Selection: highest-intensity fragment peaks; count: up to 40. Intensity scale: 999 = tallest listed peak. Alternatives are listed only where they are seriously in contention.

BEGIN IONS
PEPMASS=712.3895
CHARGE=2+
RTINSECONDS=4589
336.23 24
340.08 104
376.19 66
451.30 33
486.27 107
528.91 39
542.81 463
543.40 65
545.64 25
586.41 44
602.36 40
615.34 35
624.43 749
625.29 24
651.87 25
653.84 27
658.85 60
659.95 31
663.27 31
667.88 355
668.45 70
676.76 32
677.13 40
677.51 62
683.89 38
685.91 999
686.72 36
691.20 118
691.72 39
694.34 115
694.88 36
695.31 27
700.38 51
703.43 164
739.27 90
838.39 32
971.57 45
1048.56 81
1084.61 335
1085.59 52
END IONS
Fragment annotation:
* 1084.61 = b9
* 703.43 = prec-H2O 2+
* 340.08 = y3
* 739.27 = y8
* 1048.56 = y11
* 376.19 = b1
* 1085.59 = b9 isotope
* 971.57 = b8
* 586.41 = b3
* 838.39 = y9
Best candidate: [+304.2071]-APLVGGDGIYSA
Match probability: 99%
Next best: none
PTMs: a TMTpro tag on the N-terminus
Chemical formula: C58[13C]7H103N13[15N]2O20
Monoisotopic mass: 1422.7679 Da
Error: -2.4 ppm
Matched intensity: 21%
Taxon: Streptomyces formicae
Peptide ends: one end was not made by the enzyme
Residues the ladder does not order: P2-L3, G5-G8, Y10-A12

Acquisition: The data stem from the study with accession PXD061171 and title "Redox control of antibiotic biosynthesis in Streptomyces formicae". Sample organism: Streptomyces formicae. Conditions of this sample: material: whole-cell biomass; medium: SFM agar; time: 5 days growth. Proteins were subjected to digestion with trypsin. The peptide ions were fragmented by CID; the mass spectrometer was Orbitrap Eclipse. Low-resolution MS/MS; allow 0.5 m/z on fragment masses.